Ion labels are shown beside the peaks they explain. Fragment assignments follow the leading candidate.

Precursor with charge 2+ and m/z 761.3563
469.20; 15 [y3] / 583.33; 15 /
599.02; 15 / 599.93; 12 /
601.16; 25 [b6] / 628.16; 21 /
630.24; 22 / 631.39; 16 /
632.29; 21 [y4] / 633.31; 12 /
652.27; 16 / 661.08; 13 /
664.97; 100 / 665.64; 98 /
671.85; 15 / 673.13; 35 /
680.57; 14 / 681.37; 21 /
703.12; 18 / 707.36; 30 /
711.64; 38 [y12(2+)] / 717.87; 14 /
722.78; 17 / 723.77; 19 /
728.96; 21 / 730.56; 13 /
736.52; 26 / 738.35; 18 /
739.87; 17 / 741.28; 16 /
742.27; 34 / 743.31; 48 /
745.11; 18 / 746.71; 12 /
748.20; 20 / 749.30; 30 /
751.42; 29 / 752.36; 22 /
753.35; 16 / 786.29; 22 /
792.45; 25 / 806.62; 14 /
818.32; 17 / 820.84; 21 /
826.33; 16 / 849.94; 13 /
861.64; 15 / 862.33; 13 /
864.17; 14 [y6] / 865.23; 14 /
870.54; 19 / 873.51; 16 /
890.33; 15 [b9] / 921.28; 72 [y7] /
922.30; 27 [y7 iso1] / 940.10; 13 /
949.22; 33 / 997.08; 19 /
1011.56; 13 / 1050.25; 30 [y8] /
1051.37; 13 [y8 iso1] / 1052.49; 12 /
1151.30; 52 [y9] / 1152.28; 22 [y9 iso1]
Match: VTGLTEGCEYFFR (0.99)
Elemental formula: C69H100N16O21S
Mass error: +0.7 ppm
Matched intensity: 23%
Cleavages seen: 7 of 12
Measured neutral mass: 1520.698 Da

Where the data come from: Digestion: trypsin. Ions fragmented via CID. Expect fragment mass errors of up to 0.5 m/z.